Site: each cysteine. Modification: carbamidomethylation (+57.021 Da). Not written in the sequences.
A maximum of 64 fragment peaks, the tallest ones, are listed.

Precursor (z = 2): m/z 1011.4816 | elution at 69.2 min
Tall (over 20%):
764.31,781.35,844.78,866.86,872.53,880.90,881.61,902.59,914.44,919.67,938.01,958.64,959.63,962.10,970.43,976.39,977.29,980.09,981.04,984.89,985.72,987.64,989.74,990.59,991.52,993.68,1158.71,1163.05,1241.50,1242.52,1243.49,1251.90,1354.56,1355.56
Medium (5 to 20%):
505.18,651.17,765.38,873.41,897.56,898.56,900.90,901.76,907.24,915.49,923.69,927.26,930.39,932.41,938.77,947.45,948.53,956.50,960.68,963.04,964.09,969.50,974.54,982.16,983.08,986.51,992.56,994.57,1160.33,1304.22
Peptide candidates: no reliable match

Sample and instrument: The sample was digested using trypsin. Fragmentation used: CID. Fragments were measured at unit resolution, so match them within 0.5 m/z.